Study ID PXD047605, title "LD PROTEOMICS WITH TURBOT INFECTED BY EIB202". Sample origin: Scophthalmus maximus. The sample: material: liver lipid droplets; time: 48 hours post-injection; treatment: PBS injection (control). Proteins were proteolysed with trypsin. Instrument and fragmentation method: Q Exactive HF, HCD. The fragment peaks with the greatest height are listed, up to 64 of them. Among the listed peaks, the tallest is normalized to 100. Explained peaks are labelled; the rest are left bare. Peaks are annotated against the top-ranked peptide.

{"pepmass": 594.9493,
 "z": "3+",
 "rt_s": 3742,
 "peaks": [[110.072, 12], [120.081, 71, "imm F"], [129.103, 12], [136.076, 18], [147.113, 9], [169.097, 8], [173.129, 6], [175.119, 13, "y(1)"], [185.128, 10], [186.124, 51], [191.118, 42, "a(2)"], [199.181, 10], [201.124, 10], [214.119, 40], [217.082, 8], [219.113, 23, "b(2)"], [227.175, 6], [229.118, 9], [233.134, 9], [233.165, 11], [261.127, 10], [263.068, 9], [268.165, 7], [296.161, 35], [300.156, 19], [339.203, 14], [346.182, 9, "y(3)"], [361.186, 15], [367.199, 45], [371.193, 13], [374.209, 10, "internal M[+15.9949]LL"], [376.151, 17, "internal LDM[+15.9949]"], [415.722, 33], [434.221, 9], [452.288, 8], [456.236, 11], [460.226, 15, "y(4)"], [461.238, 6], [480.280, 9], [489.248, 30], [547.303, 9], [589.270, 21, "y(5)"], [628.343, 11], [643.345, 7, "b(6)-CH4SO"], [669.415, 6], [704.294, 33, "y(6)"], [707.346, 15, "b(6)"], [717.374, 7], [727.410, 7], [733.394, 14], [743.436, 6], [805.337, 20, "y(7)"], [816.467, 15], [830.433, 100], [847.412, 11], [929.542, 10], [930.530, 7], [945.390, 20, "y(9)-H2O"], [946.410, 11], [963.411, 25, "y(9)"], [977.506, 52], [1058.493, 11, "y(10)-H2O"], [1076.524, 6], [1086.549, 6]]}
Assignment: AFLDM[+15.9949]LLGTTDENGNR
Reliability: very high
Runners-up: nothing close
PTMs: oxidation on M5; Calculated monoisotopic mass: 1781.8254 Da; Precursor error: +0.4 ppm; Bonds covered: 9 of 15; Precursor neutral mass: 1781.826 Da; Order not fixed by the main ion series: A1-F2, L3-L6, G8-T9, G14-N15